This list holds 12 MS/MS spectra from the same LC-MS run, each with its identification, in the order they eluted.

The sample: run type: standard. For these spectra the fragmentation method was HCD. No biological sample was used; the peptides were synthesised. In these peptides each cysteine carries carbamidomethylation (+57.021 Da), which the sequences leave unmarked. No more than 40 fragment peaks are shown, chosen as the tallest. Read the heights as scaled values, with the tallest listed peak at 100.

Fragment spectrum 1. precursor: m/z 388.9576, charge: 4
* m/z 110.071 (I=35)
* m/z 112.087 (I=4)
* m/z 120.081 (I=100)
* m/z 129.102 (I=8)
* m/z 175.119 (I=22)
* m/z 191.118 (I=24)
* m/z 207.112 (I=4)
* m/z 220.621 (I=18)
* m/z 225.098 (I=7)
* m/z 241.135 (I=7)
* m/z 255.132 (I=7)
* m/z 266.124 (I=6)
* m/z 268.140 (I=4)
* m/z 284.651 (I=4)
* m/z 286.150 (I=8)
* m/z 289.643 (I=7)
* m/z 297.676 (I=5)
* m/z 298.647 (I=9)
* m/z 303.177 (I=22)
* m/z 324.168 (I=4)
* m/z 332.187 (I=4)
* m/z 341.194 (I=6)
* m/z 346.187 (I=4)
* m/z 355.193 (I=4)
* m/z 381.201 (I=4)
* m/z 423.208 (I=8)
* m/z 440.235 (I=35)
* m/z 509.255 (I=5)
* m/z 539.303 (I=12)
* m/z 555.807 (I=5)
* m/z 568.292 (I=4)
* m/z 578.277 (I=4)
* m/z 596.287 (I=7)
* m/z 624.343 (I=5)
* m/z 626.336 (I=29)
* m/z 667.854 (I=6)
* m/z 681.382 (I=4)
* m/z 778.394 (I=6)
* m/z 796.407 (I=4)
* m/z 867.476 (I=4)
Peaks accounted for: 110.071 -> immonium H, 112.087 -> immonium R-17, 120.081 -> immonium F, 175.119 -> y1, 191.118 -> a2, 220.621 -> y3^2, 225.098 -> SH internal, 266.124 -> HQ internal, 286.150 -> y2-17, 303.177 -> y2, 324.168 -> SVH internal, 381.201 -> SHR internal, 423.208 -> y3-17, 440.235 -> y3, 509.255 -> SHRQ internal, 539.303 -> y4, 555.807 -> y9^2, 624.343 -> y10^2, 626.336 -> y5, 667.854 -> y11^2
Assignment: AFSHRQSLSVHQR
Certainty: 99%
Elemental formula: C66H105N25O19
Precursor neutral mass: 1551.801 Da

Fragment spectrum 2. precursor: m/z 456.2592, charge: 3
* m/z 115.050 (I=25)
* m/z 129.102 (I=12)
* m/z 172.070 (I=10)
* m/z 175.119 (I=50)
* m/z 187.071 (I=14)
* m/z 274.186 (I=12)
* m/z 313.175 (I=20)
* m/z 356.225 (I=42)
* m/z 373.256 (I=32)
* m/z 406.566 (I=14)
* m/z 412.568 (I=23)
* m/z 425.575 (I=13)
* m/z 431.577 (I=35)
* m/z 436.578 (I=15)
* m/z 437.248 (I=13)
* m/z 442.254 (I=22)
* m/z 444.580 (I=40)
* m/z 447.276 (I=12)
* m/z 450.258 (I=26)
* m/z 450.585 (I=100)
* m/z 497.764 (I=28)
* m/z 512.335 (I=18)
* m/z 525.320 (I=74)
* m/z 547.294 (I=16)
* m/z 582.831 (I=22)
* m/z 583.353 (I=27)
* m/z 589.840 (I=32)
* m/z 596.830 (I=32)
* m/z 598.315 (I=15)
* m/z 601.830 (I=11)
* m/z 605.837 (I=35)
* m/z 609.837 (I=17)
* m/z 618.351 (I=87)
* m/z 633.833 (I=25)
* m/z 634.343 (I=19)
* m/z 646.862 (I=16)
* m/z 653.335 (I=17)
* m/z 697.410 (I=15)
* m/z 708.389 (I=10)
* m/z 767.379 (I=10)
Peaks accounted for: 115.050 -> b2, 172.070 -> b3, 175.119 -> y1, 187.071 -> GE internal, 274.186 -> y2, 356.225 -> y3-17, 373.256 -> y3, 447.276 -> y8-17^2, 450.258 -> precursor-18^3, 450.585 -> precursor-17^3, 497.764 -> b10^2, 512.335 -> y4-17, 525.320 -> y9-17^2, 547.294 -> b11^2, 589.840 -> y10-17^2, 596.830 -> b12^2, 618.351 -> y11-17^2, 646.862 -> y12-17^2, 653.335 -> b7, 697.410 -> y6-17, 767.379 -> b8
Assignment: GGGERPVNARVVR
Certainty: 99%
Elemental formula: C56H99N23O17
Precursor neutral mass: 1365.756 Da

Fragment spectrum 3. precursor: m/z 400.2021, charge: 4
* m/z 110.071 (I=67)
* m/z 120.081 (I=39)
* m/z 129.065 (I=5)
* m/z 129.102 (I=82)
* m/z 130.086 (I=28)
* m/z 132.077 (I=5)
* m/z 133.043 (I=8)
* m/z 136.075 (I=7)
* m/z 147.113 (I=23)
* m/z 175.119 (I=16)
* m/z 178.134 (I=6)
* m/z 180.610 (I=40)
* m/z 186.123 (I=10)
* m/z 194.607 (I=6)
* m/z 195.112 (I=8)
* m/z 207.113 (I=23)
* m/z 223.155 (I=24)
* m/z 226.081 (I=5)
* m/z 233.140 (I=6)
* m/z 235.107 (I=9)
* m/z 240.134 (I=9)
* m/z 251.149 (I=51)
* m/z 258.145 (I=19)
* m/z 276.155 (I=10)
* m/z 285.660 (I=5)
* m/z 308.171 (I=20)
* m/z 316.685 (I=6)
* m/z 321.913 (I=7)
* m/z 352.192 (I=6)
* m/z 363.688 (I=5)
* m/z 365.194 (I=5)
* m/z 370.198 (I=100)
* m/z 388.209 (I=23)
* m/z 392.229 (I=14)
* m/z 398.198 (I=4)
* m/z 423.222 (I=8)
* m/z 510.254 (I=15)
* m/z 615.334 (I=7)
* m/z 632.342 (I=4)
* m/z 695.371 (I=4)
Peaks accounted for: 110.071 -> immonium H, 120.081 -> immonium F, 129.102 -> y1-18, 130.086 -> y1-17, 133.043 -> immonium C(cam), 147.113 -> y1, 186.123 -> GK internal, 194.607 -> b3^2, 207.113 -> SF-28 internal, 223.155 -> a2, 233.140 -> b2-18, 235.107 -> SF internal, 251.149 -> b2, 258.145 -> y2-18, 276.155 -> y2, 308.171 -> b5^2, 363.688 -> b6-17^2, 365.194 -> HLN internal, 370.198 -> b3-18, 388.209 -> b3, 423.222 -> y3, 510.254 -> y4, 615.334 -> b5, 695.371 -> y6
Assignment: HLHLNQCGKSFEK
Certainty: 99%
Elemental formula: C69H108N22O20S
Precursor neutral mass: 1596.779 Da

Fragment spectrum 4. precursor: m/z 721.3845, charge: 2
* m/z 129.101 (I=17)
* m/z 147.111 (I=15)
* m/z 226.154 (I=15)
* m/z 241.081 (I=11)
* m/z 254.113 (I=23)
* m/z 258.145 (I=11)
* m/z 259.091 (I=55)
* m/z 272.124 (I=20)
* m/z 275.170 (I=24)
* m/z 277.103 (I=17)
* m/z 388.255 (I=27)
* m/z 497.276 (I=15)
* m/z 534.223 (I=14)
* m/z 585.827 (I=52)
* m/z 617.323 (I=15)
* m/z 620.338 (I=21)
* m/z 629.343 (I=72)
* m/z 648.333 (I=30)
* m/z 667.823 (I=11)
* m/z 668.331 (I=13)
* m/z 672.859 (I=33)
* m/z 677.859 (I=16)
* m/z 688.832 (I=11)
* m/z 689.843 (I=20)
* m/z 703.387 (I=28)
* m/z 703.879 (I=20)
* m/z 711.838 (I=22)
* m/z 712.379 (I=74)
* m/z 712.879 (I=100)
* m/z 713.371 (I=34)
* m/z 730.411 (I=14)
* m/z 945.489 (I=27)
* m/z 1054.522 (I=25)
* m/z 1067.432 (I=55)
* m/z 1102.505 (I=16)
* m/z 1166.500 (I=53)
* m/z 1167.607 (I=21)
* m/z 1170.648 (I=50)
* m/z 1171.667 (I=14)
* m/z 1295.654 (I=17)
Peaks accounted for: 129.101 -> y1-18, 147.111 -> y1, 226.154 -> PK internal, 254.113 -> b3-18, 258.145 -> y2-17, 272.124 -> b3, 275.170 -> y2, 388.255 -> y3, 497.276 -> b5, 585.827 -> y10^2, 617.323 -> y5, 620.338 -> y11-18^2, 629.343 -> y11^2, 648.333 -> b12^2, 672.859 -> y12^2, 712.379 -> precursor-18^2, 712.879 -> precursor-17^2, 713.371 -> y6-17, 730.411 -> y6, 945.489 -> y8, 1054.522 -> b10, 1167.607 -> b11, 1170.648 -> y10, 1295.654 -> b12
Assignment: PSSPKSQLNDLQK
Certainty: 99%
Elemental formula: C61H104N18O22
Precursor neutral mass: 1440.754 Da

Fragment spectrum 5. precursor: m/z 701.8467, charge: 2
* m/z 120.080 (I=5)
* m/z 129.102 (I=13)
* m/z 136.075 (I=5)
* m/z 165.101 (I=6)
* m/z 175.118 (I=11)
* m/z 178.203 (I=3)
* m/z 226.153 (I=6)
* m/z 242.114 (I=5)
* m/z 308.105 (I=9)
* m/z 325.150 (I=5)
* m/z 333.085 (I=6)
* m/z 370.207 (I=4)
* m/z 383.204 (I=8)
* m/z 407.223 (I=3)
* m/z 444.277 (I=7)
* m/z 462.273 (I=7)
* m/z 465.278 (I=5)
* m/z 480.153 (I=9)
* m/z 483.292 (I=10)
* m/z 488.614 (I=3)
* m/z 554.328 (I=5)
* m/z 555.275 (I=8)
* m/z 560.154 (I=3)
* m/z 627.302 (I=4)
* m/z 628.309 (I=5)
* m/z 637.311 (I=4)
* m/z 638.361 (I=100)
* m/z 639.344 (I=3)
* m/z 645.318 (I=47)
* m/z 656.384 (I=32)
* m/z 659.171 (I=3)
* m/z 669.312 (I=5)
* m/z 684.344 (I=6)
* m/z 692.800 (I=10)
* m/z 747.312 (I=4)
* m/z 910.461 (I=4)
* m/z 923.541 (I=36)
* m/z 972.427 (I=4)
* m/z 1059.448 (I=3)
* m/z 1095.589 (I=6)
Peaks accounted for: 120.080 -> immonium F, 175.118 -> y1, 308.105 -> b2, 333.085 -> CGD internal, 462.273 -> y9^2, 480.153 -> b4, 628.309 -> y12^2, 656.384 -> y6, 747.312 -> b7, 923.541 -> y9, 1095.589 -> y11
Assignment: FCGDPGIPAQGKR
Certainty: 90%
Elemental formula: C60H95N19O18S
Precursor neutral mass: 1401.679 Da

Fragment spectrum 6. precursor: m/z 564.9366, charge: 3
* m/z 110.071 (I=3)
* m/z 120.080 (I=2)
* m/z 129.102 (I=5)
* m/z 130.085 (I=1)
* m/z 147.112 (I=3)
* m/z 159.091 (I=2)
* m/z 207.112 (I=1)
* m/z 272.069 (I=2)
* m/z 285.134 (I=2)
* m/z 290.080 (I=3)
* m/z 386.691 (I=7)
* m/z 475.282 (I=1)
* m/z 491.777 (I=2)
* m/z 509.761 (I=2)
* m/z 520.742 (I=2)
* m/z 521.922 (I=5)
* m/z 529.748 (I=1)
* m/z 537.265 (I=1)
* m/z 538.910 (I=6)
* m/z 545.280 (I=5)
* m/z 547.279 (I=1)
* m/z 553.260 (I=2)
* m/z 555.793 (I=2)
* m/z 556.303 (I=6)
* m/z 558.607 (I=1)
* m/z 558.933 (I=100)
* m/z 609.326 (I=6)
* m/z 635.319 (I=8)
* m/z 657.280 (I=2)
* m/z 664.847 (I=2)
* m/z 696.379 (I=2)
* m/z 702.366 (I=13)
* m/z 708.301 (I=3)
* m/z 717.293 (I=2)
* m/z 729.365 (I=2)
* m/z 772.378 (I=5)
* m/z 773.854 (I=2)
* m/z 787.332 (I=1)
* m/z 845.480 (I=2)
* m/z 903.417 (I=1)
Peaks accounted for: 110.071 -> immonium H, 120.080 -> immonium F, 129.102 -> y1-18, 130.085 -> y1-17, 147.112 -> y1, 159.091 -> immonium W, 272.069 -> b2-18, 290.080 -> b2, 386.691 -> y6^2, 475.282 -> y4, 509.761 -> y8^2, 520.742 -> b8-18^2, 521.922 -> y12^3, 529.748 -> b8^2, 545.280 -> y9^2, 558.933 -> precursor-18^3, 609.326 -> y10^2, 635.319 -> y5, 657.280 -> b5-18, 702.366 -> y11^2, 708.301 -> b11-18^2, 772.378 -> y6, 773.854 -> b12^2, 903.417 -> b7-18
Assignment: ECWKAFVHCSQLK
Certainty: 99%
Elemental formula: C75H113N21O20S2
Precursor neutral mass: 1691.788 Da

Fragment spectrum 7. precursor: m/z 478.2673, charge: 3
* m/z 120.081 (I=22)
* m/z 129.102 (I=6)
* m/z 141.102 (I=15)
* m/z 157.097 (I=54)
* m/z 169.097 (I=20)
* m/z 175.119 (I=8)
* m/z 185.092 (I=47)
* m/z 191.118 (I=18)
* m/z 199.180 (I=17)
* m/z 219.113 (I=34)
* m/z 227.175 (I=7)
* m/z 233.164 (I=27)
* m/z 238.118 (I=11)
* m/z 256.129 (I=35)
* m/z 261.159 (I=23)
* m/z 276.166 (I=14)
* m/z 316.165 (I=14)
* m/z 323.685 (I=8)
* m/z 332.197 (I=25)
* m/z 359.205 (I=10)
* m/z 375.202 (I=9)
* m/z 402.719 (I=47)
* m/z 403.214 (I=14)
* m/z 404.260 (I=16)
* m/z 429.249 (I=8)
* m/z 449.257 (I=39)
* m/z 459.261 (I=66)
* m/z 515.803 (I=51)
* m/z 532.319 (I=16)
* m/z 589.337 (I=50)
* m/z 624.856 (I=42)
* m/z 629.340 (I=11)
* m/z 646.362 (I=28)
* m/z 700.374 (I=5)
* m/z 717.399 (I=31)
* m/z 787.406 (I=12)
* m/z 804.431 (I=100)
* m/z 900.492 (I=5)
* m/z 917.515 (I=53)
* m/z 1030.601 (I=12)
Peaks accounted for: 120.081 -> immonium F, 141.102 -> PA-28 internal, 157.097 -> a2, 169.097 -> PA internal, 175.119 -> y1, 185.092 -> b2, 191.118 -> AF-28 internal, 199.180 -> LL-28 internal, 219.113 -> AF internal, 227.175 -> LL internal, 233.164 -> FL-28 internal, 238.118 -> b3-18, 256.129 -> b3, 261.159 -> FL internal, 276.166 -> y2, 316.165 -> PAF internal, 323.685 -> y5^2, 332.197 -> AFL internal, 359.205 -> y6^2, 402.719 -> y7^2, 404.260 -> y3, 429.249 -> PAFL internal, 449.257 -> y12^3, 459.261 -> y8^2, 515.803 -> y9^2, 532.319 -> y4, 589.337 -> y10^2, 624.856 -> y11^2, 629.340 -> y5-17, 646.362 -> y5, 700.374 -> y6-17, 717.399 -> y6, 787.406 -> y7-17, 804.431 -> y7, 900.492 -> y8-17, 917.515 -> y8, 1030.601 -> y9
Assignment: SPAFLLSANQKTR
Certainty: 99%
Elemental formula: C63H105N19O19
Precursor neutral mass: 1431.780 Da

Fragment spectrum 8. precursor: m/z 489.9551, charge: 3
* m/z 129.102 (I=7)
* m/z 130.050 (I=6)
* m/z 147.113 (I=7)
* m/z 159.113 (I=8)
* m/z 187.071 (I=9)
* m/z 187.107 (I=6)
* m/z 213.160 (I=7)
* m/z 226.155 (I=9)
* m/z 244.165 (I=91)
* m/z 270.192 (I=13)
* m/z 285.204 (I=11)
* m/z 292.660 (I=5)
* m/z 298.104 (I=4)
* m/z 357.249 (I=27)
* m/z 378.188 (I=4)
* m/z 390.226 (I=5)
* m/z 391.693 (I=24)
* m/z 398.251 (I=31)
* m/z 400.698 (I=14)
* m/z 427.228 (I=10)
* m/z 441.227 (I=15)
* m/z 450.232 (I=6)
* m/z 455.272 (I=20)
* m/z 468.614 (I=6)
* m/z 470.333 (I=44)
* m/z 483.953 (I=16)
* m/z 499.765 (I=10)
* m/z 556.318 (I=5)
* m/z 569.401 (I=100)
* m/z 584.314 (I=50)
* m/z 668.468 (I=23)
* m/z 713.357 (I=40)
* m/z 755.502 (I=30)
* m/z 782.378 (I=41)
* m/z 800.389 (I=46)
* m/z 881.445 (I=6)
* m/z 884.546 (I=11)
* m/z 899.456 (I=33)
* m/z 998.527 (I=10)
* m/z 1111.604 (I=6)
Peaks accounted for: 129.102 -> y1-18, 147.113 -> y1, 159.113 -> SV-28 internal, 187.071 -> GE internal, 187.107 -> SV internal, 213.160 -> VL internal, 226.155 -> y2-18, 244.165 -> y2, 270.192 -> b2, 285.204 -> y5^2, 292.660 -> b5^2, 357.249 -> y3, 391.693 -> b7-18^2, 398.251 -> b3, 400.698 -> b7^2, 441.227 -> b8-18^2, 450.232 -> b8^2, 455.272 -> b4, 470.333 -> y4, 483.953 -> precursor-18^3, 499.765 -> b9^2, 556.318 -> a5, 569.401 -> y5, 584.314 -> b5, 668.468 -> y6, 713.357 -> b6, 755.502 -> y7, 782.378 -> b7-18, 800.389 -> b7, 881.445 -> b8-18, 884.546 -> y8, 899.456 -> b8, 998.527 -> b9, 1111.604 -> b10
Assignment: RLQGEESVVLIPK
Certainty: 99%
Elemental formula: C65H114N18O20
Precursor neutral mass: 1466.843 Da

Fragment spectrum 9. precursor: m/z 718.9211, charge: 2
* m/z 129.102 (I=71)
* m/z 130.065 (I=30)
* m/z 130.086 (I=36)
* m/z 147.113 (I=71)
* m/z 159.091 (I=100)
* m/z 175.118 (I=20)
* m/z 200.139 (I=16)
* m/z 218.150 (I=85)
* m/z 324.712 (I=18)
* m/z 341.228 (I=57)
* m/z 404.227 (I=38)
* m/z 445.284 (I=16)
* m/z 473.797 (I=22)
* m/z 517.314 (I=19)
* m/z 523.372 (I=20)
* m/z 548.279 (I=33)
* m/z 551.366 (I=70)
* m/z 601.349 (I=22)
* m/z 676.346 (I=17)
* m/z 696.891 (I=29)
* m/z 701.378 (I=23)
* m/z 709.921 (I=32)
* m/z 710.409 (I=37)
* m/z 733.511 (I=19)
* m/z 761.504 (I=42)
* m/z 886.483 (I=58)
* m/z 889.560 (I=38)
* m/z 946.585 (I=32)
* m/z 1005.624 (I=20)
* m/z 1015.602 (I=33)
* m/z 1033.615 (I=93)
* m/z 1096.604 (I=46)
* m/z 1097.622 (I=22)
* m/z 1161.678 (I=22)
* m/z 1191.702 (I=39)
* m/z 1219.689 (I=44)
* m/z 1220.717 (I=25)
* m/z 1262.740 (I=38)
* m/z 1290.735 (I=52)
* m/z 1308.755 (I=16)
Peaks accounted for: 129.102 -> y1-18, 130.086 -> y1-17, 147.113 -> y1, 159.091 -> immonium W, 200.139 -> y2-18, 218.150 -> y2, 324.712 -> b6^2, 341.228 -> b3, 404.227 -> y3, 445.284 -> b8^2, 473.797 -> b9^2, 517.314 -> b10^2, 523.372 -> a5, 548.279 -> y5, 551.366 -> b5, 601.349 -> b11-18^2, 676.346 -> y6, 709.921 -> precursor-18^2, 710.409 -> precursor-17^2, 733.511 -> a7, 761.504 -> b7, 886.483 -> y8, 889.560 -> b8, 946.585 -> b9, 1005.624 -> a10, 1015.602 -> b10-18, 1033.615 -> b10, 1096.604 -> y10, 1191.702 -> a11, 1219.689 -> b11, 1262.740 -> a12, 1290.735 -> b12
Assignment: AIRPIPIQGSWAK
Certainty: 99%
Elemental formula: C67H109N19O16
Precursor neutral mass: 1435.828 Da

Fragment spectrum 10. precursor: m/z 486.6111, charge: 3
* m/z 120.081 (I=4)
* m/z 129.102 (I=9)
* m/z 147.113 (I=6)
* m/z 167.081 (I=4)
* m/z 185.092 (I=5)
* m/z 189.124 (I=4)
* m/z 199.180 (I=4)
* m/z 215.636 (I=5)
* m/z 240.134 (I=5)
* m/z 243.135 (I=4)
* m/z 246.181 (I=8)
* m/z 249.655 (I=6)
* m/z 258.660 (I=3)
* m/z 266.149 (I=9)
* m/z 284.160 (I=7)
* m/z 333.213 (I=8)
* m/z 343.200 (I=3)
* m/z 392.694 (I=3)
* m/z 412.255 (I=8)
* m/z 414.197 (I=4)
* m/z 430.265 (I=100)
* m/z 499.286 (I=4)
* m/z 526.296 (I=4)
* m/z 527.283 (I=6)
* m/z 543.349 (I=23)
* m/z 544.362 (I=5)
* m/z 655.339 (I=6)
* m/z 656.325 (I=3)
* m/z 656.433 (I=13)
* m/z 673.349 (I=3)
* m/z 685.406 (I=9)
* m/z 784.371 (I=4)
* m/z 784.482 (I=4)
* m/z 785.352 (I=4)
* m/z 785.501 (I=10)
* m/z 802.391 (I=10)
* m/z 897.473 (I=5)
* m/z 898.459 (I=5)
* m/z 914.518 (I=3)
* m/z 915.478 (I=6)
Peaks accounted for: 120.081 -> b2-18^2, 129.102 -> y1-18, 147.113 -> y1, 167.081 -> PS-18 internal, 185.092 -> PS internal, 215.636 -> y4^2, 240.134 -> b2-17, 243.135 -> LE internal, 246.181 -> y2, 266.149 -> PSV-18 internal, 284.160 -> PSV internal, 333.213 -> y3, 392.694 -> b7-18^2, 412.255 -> y4-18, 414.197 -> b4-17, 430.265 -> y4, 526.296 -> b5-18, 527.283 -> b5-17, 543.349 -> y5, 655.339 -> b6-18, 656.325 -> b6-17, 656.433 -> y6, 673.349 -> b6, 802.391 -> b7, 897.473 -> b8-18, 914.518 -> y8, 915.478 -> b8
Assignment: QKSSLEELIPSVK
Certainty: 99%
Elemental formula: C64H112N16O22
Precursor neutral mass: 1456.811 Da

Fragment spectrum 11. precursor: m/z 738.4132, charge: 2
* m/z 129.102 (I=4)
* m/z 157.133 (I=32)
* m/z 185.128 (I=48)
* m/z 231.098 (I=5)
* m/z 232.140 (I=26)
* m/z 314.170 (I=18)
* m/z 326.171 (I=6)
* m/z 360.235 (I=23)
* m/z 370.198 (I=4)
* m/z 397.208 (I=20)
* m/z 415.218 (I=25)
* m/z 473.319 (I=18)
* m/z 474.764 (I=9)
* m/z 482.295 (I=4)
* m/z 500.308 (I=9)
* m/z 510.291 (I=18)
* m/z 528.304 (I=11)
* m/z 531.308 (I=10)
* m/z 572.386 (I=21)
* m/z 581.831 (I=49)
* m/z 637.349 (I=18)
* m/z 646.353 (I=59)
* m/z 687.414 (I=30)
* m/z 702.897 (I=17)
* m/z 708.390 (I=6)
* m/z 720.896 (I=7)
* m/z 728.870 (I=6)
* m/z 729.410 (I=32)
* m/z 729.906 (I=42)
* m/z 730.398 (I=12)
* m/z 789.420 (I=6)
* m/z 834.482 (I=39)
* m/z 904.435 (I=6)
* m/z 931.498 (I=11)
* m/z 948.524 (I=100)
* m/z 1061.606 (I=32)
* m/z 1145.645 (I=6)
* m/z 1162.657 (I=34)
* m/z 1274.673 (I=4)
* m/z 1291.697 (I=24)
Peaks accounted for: 157.133 -> a2, 185.128 -> b2, 231.098 -> ET internal, 232.140 -> y2, 314.170 -> b3, 360.235 -> y3, 397.208 -> b4-18, 415.218 -> b4, 473.319 -> y4, 474.764 -> y8^2, 500.308 -> a5, 510.291 -> b5-18, 528.304 -> b5, 531.308 -> y9^2, 572.386 -> y5, 581.831 -> y10^2, 637.349 -> y11-18^2, 646.353 -> y11^2, 687.414 -> y6, 702.897 -> y12^2, 729.410 -> precursor-18^2, 729.906 -> precursor-17^2, 789.420 -> b7, 834.482 -> y7, 904.435 -> b8, 931.498 -> y8-17, 948.524 -> y8, 1061.606 -> y9, 1162.657 -> y10, 1274.673 -> y11-17, 1291.697 -> y11
Assignment: ALETLNFDVIKGR
Certainty: 99%
Elemental formula: C66H110N18O20
Precursor neutral mass: 1474.812 Da

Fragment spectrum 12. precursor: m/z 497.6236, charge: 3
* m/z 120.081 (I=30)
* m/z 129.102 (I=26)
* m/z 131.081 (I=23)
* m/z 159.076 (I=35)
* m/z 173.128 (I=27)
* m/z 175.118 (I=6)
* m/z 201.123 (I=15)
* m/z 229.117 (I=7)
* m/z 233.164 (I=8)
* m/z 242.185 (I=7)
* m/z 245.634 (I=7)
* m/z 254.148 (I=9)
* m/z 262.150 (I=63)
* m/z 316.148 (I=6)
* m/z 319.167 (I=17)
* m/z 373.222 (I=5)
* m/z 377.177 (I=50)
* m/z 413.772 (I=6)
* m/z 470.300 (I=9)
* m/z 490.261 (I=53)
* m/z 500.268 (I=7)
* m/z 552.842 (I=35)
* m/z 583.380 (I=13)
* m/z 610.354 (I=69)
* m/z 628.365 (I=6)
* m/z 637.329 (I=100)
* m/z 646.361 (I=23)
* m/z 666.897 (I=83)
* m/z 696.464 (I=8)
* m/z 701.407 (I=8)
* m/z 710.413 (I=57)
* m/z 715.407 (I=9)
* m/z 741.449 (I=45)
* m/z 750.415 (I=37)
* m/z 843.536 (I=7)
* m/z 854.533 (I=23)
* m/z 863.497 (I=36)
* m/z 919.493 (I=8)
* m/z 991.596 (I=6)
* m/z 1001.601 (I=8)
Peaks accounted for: 120.081 -> immonium F, 131.081 -> a2, 159.076 -> b2, 173.128 -> SL-28 internal, 175.118 -> y1, 201.123 -> SL internal, 229.117 -> LD internal, 242.185 -> LK internal, 245.634 -> y4^2, 254.148 -> b3-18, 262.150 -> y2, 316.148 -> SLD internal, 319.167 -> y5^2, 377.177 -> y3, 470.300 -> LDLK internal, 490.261 -> y4, 500.268 -> b5, 552.842 -> y9^2, 610.354 -> y10^2, 628.365 -> b6, 637.329 -> y5, 666.897 -> y11^2, 701.407 -> y12-18^2, 710.413 -> y12^2, 741.449 -> b7, 750.415 -> y6, 854.533 -> b8, 863.497 -> y7, 991.596 -> y8, 1001.601 -> b9
Assignment: ASLDLKLIFLDSR
Certainty: 99%
Elemental formula: C68H115N17O20
Precursor neutral mass: 1489.849 Da